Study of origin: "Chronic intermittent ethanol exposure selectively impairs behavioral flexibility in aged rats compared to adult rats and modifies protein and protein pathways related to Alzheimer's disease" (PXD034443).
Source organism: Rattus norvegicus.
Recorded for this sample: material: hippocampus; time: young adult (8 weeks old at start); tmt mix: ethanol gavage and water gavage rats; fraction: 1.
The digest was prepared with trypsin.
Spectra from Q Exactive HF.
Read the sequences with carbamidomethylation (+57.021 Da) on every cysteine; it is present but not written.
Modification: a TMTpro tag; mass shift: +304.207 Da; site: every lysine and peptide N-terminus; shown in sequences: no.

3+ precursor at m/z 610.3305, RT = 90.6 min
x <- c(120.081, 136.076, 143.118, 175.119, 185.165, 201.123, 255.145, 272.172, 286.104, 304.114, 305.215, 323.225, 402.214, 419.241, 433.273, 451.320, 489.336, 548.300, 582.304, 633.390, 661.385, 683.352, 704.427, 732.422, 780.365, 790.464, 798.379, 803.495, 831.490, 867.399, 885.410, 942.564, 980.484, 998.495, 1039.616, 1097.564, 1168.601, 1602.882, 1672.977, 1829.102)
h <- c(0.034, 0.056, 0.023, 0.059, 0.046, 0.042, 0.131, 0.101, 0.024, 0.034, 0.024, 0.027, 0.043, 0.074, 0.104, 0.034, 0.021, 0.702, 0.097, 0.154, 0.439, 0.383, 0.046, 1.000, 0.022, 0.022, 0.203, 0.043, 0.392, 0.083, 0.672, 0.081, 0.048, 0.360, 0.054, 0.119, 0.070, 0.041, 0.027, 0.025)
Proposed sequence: QDIAVISDTYFPR
Conf.: 99%
Chemical formula: C77[13C]7H130N18[15N]2O25
Monoisotopic mass: 1827.9692 Da
Precursor mass error: +0.3 ppm
Matched intensity: 93%
Cleavages seen: 12 of 12
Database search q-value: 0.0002
Taxon: Rattus norvegicus
Precursor neutral mass: 1827.970 Da
Assigned peaks: 175.119 [y1], 272.172 [y2], 419.241 [y3], 582.304 [y4], 683.352 [y5], 798.379 [y6], 885.410 [y7], 998.495 [y8], 1097.564 [y9], 1168.601 [y10], 433.273 [b1], 548.300 [b2], 661.385 [b3], 732.422 [b4], 831.490 [b5], 255.145 [y2-NH3], 402.214 [y3-NH3], 780.365 [y6-H2O], 867.399 [y7-H2O], 980.484 [y8-H2O], 633.390 [a3], 704.427 [a4], 803.495 [a5], 201.123 [internal-IS], 286.104 [internal-SDT-H2O], 304.114 [internal-SDT], 120.081 [imm F], 136.076 [imm Y], 305.215 [cleaved tag]